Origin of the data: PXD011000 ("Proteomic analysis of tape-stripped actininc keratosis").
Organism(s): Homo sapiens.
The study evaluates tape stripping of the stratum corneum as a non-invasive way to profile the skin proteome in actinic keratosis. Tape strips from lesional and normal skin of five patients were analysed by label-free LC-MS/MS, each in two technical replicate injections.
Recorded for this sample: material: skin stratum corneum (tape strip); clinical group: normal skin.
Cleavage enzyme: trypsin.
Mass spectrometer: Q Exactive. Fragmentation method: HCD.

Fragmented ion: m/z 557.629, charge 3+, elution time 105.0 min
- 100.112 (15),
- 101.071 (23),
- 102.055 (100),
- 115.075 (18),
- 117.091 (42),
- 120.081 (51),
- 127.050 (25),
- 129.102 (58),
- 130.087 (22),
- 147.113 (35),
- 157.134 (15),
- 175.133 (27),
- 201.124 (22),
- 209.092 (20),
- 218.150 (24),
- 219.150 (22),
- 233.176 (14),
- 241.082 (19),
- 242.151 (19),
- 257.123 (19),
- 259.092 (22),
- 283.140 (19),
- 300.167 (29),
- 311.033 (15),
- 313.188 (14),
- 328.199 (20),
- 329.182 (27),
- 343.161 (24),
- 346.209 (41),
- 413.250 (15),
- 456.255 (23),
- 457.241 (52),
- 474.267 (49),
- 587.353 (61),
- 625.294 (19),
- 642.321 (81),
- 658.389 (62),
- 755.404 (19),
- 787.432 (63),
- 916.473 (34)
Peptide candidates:
#1 [Carbamidomethyl]-NKLNDLEEALQQAK	70%
Fragment annotation:
y1: 147.113
y2: 218.150
y3: 346.209
y4: 474.267
y5: 587.353
y6: 658.389
y7: 787.432
y8: 916.473
b2: 300.167
b3: 413.250
b5: 642.321
b6: 755.404
y1-H2O: 129.102
y1-NH3: 130.087
y2-NH3: 201.124
y3-H2O: 328.199
y3-NH3: 329.182
y4-H2O: 456.255
y4-NH3: 457.241
b2-NH3: 283.140
b5-NH3: 625.294
int(EE-H2O): 241.082
int(LQ): 242.151
int(QQ): 257.123
int(EE): 259.092
int(ALQ): 313.188
int(LND): 343.161
immonium Q: 101.071
immonium E: 102.055